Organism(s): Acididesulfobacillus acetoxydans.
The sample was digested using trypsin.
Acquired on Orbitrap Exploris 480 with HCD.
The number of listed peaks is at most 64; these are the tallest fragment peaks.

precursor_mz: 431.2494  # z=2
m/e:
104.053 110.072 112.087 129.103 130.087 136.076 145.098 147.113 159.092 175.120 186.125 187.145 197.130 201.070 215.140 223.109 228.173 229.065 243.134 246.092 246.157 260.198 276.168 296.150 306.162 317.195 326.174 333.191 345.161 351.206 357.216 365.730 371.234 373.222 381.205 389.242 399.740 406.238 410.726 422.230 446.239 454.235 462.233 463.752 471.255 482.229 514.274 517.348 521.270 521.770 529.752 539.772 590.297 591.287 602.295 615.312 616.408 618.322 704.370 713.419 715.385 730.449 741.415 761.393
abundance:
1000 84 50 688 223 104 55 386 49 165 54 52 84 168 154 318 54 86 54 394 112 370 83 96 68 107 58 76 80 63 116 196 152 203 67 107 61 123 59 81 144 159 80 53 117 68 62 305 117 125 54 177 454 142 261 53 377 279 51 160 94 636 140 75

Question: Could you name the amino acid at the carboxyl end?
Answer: It is lysine (K).

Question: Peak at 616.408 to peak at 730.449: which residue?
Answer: Observed 114.041, residue mass 114.043, matched to asparagine (N).

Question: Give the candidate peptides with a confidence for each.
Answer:
#1 MNVKEIK 99%

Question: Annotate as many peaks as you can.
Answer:
147.113 y1
260.198 y2
389.242 y3
616.408 y5
730.449 y6
365.730 y6++
246.092 b2
345.161 b3
602.295 b5
715.385 b6
129.103 y1-H2O
130.087 y1-NH3
371.234 y3-H2O
713.419 y6-NH3
357.216 y6-NH3++
229.065 b2-NH3
215.140 internal-EI-CO
228.173 internal-VK
243.134 internal-EI
471.255 internal-NVKE
104.053 imm M

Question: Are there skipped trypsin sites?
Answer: The missed-cleavage count is 1, with no cut after K4.